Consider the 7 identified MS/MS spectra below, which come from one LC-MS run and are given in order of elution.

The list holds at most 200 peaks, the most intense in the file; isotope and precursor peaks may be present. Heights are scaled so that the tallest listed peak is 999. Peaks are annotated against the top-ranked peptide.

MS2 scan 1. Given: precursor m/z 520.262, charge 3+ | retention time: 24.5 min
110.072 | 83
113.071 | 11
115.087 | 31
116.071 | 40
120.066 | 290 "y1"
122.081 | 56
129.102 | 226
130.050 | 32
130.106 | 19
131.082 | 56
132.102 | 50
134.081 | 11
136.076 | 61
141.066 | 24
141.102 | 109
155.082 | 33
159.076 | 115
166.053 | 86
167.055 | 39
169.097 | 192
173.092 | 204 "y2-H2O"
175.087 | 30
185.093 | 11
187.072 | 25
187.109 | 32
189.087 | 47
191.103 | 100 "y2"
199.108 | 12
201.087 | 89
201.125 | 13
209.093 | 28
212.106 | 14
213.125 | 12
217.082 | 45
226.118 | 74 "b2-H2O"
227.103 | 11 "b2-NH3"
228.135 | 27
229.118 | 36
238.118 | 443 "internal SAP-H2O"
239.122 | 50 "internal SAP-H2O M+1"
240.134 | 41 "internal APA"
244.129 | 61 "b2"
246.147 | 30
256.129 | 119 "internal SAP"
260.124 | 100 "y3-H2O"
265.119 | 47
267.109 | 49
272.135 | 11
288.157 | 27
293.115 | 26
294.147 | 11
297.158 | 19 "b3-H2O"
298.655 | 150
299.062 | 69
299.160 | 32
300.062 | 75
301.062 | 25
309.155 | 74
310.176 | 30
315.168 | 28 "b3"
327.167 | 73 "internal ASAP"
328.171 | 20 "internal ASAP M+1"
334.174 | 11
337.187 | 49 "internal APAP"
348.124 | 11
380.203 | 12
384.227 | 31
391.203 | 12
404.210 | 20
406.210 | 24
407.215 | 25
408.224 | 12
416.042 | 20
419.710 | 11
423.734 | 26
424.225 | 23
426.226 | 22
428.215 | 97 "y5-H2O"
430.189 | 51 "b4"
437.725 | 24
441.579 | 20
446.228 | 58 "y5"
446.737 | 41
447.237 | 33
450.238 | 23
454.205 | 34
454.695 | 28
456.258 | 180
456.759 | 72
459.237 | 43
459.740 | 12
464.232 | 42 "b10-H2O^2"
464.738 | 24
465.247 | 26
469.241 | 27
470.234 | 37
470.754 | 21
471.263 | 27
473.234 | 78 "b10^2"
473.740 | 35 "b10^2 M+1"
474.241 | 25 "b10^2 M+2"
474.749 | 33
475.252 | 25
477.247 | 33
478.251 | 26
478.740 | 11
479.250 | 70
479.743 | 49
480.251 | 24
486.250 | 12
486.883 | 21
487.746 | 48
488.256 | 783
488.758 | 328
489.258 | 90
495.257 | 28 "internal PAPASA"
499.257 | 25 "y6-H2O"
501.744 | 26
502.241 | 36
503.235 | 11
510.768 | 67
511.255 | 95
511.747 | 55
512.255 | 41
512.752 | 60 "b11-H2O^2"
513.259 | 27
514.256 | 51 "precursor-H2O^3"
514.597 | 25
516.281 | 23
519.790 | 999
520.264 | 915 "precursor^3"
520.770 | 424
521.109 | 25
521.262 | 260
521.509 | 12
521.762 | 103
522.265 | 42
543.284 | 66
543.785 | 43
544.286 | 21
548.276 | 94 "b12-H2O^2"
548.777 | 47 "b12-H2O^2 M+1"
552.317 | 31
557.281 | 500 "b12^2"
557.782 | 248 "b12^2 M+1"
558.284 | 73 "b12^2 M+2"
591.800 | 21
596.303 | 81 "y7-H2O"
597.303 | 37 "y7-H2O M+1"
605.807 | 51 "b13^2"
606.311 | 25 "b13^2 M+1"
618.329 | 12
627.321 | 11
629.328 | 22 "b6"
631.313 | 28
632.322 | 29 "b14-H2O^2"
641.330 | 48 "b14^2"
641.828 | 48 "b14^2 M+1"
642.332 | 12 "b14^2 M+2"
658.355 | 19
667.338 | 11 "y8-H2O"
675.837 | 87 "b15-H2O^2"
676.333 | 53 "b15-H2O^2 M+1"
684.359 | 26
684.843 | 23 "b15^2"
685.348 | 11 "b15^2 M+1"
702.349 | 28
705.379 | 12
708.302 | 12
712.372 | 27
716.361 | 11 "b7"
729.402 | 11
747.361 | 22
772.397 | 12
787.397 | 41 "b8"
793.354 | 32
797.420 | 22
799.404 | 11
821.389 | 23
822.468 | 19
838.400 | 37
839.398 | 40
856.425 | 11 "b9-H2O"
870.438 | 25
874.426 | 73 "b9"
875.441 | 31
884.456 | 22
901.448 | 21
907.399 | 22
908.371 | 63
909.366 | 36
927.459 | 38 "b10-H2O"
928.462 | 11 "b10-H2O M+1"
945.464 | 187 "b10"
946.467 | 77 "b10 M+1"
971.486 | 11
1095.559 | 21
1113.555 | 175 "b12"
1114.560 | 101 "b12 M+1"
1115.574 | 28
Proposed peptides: {"DKADKASASAPAPASAT": 0.98}

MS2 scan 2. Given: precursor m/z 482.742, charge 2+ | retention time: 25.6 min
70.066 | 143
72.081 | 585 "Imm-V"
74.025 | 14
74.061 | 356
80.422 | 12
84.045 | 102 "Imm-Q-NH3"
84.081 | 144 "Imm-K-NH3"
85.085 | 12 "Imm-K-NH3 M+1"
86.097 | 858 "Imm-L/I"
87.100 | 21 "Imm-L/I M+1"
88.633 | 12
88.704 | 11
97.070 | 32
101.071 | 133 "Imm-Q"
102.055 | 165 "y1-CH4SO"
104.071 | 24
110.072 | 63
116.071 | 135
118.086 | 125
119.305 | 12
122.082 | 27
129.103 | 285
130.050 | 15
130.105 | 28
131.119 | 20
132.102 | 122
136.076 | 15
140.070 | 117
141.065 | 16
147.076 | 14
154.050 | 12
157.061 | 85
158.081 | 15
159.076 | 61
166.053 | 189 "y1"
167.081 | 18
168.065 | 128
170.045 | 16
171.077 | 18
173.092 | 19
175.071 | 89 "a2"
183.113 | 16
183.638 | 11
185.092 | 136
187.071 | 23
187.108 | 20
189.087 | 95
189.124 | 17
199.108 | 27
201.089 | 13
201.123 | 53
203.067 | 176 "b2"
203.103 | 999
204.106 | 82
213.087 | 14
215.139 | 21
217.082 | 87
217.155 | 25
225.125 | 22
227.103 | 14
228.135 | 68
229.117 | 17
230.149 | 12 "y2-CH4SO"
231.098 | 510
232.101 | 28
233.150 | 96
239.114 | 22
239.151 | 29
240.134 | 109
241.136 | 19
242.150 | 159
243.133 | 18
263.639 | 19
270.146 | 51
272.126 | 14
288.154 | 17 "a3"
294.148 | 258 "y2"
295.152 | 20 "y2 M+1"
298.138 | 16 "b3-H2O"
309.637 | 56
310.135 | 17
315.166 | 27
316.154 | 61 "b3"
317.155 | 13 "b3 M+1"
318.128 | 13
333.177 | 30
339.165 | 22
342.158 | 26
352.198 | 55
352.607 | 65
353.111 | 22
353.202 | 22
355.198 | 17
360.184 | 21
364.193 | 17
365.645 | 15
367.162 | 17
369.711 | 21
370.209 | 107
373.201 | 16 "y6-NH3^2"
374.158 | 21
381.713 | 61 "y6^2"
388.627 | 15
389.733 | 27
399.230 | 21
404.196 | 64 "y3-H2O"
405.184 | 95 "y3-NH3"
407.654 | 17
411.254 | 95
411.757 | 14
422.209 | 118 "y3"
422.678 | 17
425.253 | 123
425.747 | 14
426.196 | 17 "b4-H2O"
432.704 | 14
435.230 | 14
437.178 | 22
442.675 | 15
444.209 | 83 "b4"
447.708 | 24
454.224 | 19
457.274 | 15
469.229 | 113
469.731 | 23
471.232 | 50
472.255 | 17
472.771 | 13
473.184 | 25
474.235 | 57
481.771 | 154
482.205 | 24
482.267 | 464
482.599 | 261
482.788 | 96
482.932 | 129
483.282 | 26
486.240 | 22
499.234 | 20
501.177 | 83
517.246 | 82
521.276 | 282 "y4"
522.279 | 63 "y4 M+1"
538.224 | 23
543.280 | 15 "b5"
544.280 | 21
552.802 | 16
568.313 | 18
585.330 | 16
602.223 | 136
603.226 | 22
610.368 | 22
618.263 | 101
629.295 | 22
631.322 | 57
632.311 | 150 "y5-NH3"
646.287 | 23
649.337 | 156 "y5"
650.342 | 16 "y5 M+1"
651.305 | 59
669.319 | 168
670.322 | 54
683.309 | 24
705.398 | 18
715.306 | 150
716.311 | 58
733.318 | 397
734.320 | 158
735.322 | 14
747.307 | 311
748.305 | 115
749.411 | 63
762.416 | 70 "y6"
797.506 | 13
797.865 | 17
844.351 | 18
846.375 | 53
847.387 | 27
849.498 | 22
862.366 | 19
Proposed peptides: {"SDLQVQKM[Oxidation]": 0.99}

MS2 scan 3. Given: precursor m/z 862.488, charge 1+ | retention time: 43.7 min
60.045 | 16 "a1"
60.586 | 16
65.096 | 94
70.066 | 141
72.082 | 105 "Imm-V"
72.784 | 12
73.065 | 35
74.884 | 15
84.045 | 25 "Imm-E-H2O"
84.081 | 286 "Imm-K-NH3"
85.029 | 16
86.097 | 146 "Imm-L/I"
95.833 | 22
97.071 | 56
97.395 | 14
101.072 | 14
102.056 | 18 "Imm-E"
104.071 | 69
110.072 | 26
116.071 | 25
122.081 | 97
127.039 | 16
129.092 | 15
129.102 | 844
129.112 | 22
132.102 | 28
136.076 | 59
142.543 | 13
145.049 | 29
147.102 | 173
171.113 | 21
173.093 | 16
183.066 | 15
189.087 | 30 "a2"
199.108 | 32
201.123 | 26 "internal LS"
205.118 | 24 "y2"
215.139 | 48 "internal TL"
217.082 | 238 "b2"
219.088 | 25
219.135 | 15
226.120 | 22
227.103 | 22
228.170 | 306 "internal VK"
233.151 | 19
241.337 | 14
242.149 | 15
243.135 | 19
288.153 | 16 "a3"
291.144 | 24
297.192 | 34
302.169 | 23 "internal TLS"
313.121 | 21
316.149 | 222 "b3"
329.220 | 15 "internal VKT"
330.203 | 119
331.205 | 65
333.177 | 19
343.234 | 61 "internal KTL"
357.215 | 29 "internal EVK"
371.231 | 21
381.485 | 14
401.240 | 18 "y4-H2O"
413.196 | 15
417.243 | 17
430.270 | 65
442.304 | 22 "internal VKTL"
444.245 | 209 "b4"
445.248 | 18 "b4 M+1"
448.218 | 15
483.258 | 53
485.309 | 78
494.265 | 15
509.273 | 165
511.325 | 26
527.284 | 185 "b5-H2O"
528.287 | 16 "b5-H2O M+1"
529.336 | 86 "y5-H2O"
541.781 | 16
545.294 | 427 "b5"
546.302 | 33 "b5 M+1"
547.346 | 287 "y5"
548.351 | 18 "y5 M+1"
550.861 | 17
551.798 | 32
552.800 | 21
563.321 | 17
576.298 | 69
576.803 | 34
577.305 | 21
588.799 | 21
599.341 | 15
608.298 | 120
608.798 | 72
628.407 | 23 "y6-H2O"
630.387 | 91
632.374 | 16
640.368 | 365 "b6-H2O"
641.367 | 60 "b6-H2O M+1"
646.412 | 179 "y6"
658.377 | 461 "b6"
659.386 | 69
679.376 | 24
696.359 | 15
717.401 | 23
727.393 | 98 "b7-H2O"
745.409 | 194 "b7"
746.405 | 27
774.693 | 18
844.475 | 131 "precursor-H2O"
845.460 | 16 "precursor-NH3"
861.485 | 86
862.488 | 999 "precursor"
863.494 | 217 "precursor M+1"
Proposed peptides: {"SEVKTLSV": 0.99}

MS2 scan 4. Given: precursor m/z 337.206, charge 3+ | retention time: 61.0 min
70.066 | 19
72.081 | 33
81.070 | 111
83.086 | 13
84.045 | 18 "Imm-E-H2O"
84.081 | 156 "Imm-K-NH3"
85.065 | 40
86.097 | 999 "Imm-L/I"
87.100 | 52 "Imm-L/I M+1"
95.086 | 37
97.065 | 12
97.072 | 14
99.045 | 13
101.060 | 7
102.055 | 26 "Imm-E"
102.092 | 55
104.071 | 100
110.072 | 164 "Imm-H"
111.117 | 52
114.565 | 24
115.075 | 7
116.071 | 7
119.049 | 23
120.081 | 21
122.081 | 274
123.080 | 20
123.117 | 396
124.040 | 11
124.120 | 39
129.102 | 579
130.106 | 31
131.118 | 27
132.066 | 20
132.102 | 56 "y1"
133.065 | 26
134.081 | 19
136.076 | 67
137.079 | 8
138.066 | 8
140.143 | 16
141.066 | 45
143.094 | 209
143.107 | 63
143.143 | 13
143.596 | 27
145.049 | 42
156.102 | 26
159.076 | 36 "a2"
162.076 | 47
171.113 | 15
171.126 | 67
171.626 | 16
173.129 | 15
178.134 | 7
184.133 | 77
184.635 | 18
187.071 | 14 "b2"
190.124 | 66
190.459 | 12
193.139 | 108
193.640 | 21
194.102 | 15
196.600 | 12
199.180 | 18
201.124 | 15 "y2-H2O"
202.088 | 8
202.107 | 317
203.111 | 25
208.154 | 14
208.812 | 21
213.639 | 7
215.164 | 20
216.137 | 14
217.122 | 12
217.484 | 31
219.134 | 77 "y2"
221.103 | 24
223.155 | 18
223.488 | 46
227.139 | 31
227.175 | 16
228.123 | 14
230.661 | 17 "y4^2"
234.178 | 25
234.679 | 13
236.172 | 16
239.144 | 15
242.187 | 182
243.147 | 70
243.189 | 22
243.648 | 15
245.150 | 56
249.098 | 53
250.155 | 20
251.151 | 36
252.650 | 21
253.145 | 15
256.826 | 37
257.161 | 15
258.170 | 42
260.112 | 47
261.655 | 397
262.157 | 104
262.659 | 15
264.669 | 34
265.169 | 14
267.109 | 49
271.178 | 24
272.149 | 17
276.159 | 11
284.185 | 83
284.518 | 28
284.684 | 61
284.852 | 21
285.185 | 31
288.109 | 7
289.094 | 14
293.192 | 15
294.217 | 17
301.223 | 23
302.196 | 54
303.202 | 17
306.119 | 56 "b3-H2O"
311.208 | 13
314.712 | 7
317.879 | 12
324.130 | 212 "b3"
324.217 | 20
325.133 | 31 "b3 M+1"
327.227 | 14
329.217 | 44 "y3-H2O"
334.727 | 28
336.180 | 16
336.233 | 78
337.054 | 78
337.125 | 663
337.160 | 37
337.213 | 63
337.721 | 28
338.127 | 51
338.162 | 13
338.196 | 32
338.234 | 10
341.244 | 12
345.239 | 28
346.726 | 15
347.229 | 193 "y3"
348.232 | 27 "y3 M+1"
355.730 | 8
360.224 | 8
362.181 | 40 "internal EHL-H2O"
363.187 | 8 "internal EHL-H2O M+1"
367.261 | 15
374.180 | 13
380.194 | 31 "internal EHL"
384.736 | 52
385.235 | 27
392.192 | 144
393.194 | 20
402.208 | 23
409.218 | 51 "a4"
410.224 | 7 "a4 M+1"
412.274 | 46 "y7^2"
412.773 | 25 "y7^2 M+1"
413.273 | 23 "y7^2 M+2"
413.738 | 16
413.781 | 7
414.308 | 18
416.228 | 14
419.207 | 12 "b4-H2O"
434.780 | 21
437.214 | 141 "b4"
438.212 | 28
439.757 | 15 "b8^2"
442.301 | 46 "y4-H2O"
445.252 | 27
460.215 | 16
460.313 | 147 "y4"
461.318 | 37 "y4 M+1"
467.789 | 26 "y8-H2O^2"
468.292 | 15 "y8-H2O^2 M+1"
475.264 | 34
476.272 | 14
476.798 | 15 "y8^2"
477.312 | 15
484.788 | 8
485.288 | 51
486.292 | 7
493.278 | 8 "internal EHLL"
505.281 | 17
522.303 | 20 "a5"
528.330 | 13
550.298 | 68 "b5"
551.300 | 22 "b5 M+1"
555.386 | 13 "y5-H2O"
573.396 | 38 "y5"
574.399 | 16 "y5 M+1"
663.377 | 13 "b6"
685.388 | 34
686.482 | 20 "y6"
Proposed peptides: {"GEHLLLKSL": 0.99}

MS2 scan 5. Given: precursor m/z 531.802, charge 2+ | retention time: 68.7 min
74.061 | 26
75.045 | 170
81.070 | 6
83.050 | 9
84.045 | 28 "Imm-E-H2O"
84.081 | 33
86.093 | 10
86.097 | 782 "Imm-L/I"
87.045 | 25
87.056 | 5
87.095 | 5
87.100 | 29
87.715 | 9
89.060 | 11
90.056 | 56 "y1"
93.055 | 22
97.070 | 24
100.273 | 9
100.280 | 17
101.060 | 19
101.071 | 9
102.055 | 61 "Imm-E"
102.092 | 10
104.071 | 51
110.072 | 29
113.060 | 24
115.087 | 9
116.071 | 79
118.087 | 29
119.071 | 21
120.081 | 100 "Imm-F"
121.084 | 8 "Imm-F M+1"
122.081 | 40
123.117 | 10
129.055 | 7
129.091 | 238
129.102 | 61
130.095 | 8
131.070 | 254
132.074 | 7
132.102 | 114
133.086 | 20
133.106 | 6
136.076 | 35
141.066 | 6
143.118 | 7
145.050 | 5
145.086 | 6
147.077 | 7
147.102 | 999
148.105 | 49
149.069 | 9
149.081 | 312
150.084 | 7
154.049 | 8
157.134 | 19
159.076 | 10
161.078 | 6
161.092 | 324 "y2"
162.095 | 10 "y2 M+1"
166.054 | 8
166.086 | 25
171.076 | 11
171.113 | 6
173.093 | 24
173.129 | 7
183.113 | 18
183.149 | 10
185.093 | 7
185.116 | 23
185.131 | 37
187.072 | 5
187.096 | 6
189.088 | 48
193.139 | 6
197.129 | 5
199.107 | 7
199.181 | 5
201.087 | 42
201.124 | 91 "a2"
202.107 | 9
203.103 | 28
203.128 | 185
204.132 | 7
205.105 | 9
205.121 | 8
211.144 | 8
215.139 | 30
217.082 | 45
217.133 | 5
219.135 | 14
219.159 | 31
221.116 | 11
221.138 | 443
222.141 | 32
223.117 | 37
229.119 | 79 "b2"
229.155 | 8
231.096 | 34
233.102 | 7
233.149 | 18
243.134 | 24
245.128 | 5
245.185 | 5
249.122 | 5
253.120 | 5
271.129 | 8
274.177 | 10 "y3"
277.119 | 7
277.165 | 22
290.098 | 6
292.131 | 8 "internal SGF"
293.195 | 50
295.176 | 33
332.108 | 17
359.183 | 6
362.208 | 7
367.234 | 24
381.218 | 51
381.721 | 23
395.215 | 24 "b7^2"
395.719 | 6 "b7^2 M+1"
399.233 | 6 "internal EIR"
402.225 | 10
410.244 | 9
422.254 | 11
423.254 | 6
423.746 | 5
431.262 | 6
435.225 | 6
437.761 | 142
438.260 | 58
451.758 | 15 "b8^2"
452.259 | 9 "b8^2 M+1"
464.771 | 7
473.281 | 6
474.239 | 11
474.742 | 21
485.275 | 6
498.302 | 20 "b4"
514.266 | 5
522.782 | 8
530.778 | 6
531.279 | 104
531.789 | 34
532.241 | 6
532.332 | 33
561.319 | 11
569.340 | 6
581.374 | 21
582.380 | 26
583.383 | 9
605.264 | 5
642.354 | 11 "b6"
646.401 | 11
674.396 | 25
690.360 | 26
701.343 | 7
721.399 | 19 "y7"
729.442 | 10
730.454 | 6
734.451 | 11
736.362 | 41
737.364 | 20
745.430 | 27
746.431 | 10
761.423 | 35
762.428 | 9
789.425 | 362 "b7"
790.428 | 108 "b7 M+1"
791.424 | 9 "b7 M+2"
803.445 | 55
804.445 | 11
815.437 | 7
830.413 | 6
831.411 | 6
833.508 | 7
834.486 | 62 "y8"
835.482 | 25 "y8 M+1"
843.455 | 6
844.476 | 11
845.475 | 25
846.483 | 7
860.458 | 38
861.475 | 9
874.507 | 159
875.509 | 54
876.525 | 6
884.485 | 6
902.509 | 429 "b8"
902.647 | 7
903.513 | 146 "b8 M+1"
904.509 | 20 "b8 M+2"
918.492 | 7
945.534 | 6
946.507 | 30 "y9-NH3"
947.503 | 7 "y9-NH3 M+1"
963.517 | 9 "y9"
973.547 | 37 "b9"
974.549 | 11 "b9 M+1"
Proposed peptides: {"VEIRSGFLAA": 0.99}

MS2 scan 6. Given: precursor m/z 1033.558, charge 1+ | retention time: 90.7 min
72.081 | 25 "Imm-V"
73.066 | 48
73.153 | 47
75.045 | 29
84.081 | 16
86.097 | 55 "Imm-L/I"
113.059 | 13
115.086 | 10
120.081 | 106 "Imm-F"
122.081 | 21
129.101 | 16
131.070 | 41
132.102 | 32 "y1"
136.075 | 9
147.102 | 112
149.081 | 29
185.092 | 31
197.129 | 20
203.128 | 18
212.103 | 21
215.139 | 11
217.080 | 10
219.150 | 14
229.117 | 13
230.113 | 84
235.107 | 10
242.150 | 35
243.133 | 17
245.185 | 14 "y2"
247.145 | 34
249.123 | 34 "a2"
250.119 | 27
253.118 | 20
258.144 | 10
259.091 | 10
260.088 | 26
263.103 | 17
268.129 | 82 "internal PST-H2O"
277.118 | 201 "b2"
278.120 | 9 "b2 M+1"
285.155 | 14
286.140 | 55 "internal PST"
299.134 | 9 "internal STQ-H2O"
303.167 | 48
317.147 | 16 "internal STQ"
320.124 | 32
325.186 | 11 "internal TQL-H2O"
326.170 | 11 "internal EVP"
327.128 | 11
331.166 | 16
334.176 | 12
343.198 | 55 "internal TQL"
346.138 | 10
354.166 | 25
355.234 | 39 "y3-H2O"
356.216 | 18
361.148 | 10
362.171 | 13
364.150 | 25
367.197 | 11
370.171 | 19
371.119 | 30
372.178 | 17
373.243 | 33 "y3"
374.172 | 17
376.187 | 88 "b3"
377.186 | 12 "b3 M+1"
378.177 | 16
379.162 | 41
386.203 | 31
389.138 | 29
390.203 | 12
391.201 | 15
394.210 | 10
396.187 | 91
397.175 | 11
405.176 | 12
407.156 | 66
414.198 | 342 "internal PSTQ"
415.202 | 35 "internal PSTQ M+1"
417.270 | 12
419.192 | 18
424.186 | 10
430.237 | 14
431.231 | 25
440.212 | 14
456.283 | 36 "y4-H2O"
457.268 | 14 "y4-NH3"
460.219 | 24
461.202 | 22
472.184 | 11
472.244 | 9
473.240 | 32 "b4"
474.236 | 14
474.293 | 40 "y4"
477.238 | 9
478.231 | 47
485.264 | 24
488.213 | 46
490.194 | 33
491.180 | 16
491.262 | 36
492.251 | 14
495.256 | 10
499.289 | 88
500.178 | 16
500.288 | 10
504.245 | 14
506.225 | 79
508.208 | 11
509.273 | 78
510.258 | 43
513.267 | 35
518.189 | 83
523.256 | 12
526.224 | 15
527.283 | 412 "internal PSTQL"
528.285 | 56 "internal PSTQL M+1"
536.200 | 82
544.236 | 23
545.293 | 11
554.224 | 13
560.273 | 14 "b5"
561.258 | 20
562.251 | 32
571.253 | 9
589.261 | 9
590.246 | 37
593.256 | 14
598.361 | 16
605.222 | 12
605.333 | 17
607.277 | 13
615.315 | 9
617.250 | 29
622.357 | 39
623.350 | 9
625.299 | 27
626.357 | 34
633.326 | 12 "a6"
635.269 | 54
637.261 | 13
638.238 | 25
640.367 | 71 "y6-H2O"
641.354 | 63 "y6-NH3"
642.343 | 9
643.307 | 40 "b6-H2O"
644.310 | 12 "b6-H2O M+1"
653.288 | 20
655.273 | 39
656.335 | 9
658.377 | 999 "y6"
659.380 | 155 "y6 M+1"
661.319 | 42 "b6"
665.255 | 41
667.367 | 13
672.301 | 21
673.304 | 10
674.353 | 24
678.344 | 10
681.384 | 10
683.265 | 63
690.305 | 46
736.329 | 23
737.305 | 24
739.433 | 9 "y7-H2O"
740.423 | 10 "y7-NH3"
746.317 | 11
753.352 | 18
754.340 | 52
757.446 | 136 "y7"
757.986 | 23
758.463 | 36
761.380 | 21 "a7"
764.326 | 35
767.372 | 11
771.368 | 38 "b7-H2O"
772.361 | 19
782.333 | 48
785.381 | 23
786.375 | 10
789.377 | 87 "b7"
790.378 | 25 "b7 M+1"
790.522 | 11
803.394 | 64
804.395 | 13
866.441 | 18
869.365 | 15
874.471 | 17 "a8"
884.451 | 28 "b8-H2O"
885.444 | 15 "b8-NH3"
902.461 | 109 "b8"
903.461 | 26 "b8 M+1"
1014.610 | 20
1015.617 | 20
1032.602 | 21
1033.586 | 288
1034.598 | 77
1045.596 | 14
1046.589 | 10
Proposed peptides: {"FEVPSTQLL": 0.99}
Likely co-fragmented peptide: FESGDFVSF (1+), giving y2 253.118, b3 364.150, b5 536.200, b6 683.265, b7 782.333, b8 869.365

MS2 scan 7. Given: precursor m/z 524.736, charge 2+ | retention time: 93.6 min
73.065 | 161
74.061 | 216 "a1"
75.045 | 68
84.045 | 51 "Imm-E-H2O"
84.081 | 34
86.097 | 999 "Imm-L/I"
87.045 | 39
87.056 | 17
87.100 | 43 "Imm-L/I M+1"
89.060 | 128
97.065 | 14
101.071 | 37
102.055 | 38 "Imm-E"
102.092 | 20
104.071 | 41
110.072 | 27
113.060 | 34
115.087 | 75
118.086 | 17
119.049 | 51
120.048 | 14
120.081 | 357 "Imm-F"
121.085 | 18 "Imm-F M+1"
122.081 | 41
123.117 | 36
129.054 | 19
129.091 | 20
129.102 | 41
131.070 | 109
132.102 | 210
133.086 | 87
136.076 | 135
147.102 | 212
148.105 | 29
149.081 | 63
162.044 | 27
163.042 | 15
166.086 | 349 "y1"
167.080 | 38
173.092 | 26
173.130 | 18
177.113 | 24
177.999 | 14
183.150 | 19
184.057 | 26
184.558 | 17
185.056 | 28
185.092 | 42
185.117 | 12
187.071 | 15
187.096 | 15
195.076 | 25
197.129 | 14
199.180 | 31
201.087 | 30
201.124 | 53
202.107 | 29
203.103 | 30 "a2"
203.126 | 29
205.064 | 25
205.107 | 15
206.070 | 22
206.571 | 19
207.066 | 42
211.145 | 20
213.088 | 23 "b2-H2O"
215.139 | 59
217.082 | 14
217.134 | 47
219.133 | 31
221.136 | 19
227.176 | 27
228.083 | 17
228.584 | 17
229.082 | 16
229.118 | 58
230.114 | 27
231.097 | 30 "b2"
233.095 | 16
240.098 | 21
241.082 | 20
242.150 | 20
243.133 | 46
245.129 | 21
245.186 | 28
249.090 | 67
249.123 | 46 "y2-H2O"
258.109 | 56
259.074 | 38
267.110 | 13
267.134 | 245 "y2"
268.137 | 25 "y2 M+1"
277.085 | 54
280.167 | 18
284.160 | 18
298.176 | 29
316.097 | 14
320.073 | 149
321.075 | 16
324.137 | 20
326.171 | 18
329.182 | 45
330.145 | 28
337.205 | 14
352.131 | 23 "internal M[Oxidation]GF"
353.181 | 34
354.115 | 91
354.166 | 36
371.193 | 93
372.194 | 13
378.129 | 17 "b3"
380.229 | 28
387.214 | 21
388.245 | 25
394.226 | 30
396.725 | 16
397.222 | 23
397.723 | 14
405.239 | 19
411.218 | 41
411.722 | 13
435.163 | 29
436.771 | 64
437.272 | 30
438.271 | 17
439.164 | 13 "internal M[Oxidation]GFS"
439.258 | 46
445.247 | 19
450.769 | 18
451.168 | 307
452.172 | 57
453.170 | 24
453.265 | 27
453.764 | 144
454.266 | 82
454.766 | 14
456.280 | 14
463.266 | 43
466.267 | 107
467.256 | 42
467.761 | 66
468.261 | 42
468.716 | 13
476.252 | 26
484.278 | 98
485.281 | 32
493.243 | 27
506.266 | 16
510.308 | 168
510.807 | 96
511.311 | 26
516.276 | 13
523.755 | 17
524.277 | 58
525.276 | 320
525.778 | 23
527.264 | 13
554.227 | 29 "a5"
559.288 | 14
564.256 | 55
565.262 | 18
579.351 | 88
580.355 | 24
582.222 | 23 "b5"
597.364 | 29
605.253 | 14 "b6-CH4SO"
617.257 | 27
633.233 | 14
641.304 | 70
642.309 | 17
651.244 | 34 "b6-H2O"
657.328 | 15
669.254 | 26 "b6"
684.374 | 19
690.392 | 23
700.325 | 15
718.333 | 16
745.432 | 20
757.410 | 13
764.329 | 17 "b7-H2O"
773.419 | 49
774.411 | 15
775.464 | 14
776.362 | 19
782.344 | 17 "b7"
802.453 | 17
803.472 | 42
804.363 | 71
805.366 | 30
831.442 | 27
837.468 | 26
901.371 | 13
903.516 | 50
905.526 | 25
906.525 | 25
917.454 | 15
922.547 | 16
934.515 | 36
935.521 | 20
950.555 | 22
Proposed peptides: {"TEM[Oxidation]GFSITF": 0.99}

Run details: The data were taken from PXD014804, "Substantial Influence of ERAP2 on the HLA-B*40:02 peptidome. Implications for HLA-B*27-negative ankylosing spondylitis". In terms of species, the sample is from Homo sapiens. Recorded for this sample: strain: HMy2.C1R transfected with HLA-B*40:02; material: B lymphoblastoid cells; extract: HLA class I-bound peptides (W6/32 immunoaffinity, acid elution). Data were acquired on peptides that had not been treated with a protease. Acquisition details: instrument Q Exactive, fragmentation HCD.